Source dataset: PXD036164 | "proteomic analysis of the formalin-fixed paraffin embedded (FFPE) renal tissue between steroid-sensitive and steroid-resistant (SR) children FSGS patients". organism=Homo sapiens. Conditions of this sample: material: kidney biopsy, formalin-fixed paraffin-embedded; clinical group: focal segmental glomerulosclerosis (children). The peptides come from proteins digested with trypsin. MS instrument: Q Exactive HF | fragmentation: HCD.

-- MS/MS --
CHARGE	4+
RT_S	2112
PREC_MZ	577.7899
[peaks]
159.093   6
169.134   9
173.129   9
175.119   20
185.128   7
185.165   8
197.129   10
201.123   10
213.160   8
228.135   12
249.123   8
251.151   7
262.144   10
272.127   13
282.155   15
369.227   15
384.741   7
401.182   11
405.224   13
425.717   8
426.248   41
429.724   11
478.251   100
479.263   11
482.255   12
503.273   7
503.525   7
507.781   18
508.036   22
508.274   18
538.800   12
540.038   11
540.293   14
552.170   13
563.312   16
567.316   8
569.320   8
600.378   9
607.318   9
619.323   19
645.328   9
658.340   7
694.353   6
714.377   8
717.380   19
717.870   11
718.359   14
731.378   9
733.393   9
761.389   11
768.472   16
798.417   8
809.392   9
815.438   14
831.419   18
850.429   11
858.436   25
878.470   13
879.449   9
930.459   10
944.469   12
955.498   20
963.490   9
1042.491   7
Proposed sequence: C(triox)EDRPVVFTHLLTADHGPPR
Confidence: high
Could also be: none in contention
Modifications: trioxidation on C1
Elemental formula: C99H154N30O32S
Calculated monoisotopic mass: 2307.1066 Da
Backbone bonds with an ion: 11 of 19
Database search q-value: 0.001
From protein: UPF0598 protein C8orf82 (C8orf82, Q6P1X6)
Taxon: Homo sapiens
Fragment assignments:
  426.248 y(4)
  175.119 y(1)
  563.312 y(5)
  369.227 y(3)
  282.155 y(5)(2+)
  540.293 y(19)(4+) isotope
  552.170 b(4)
  405.224 y(11)(3+)
  482.255 y(9)(2+)
  538.800 y(10)(2+)
  850.429 y(8)
  540.038 y(19)(4+)
  401.182 int. EDR
  607.318 y(11)(2+)
  963.490 y(9)
  731.378 y(13)(2+)
  425.717 y(8)(2+)